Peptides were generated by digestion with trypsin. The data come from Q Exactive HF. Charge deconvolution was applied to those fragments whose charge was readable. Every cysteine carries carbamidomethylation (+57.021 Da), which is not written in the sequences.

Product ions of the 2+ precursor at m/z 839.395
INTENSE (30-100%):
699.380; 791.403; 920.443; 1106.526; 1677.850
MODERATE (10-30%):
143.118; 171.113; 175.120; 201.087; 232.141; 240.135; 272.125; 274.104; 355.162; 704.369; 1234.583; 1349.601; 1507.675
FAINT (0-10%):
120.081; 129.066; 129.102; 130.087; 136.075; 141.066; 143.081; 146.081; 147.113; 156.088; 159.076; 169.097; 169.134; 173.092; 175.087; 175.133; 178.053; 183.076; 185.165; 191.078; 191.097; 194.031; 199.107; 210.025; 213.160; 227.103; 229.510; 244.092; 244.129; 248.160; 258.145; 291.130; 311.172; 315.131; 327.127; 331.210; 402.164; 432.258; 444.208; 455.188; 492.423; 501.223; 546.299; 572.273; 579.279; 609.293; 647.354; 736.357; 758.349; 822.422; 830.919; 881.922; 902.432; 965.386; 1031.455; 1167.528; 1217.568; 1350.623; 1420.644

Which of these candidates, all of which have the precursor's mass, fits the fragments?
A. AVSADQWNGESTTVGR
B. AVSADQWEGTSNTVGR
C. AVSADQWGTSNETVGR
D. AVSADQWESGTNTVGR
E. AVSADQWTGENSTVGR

Option D: AVSADQWESGTNTVGR. b and y ions matched in the spectrum: 15 for A, 17 for B, 15 for C, 20 for D and 15 for E.

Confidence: 99%
Peak labels: 141.066 -> int SA-H2O | 143.118 -> a2 | 159.076 -> int SA | 171.113 -> b2 | 175.120 -> y1 | 232.141 -> y2 | 240.135 -> b3-H2O | 244.092 -> int DQ | 258.145 -> b3 | 274.104 -> int SAD | 311.172 -> b4-H2O | 315.131 -> int ADQ | 331.210 -> y3 | 402.164 -> int SADQ | 432.258 -> y4 | 444.208 -> b5 | 546.299 -> y5 | 572.273 -> b6 | 647.354 -> y6 | 704.369 -> y7 | 758.349 -> b7 | 791.403 -> y8 | 902.432 -> y9-H2O | 920.443 -> y9 | 1031.455 -> b10 | 1106.526 -> y10 | 1217.568 -> y11-NH3 | 1234.583 -> y11 | 1349.601 -> y12 | 1420.644 -> y13 | 1507.675 -> y14